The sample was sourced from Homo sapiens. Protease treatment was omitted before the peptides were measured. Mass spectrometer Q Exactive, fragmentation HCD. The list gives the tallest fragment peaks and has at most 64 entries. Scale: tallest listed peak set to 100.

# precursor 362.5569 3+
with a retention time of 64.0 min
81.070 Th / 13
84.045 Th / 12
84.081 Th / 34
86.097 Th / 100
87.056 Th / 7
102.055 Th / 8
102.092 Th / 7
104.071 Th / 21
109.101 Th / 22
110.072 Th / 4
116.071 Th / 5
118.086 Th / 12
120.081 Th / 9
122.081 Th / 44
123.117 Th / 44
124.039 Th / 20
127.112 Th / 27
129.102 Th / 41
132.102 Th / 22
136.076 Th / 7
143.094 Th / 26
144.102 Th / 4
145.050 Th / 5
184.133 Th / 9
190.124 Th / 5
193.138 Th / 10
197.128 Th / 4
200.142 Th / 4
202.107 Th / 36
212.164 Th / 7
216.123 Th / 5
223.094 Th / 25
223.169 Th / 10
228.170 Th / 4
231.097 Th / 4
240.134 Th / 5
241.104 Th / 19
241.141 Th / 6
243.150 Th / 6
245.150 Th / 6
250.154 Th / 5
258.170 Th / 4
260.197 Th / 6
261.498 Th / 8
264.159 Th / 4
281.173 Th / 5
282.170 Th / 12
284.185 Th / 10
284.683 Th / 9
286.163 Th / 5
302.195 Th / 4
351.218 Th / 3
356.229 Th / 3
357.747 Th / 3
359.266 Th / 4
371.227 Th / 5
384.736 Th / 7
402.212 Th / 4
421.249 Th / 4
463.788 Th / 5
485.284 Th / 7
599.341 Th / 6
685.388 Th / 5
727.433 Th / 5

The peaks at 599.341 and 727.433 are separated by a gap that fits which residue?
Observed difference: 128.092. Matching residue: lysine (K). Residue mass: 128.095.

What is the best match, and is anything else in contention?
* KELEVKNLL, probability 99%

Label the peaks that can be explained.
84.045 = immonium E-H2O, 84.081 = immonium K-NH3, 86.097 = immonium L/I, 87.056 = immonium N, 102.055 = immonium E, 132.102 = y(1), 240.134 = b(2)-H2O, 371.227 = b(3), 421.249 = b(7) 2+, 599.341 = b(5), 727.433 = b(6)

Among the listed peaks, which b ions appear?
b3, b5, b6 and b7.

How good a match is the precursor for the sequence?
The theoretical m/z is 362.5570, which gives an error of -0.3 ppm.

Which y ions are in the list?
y1.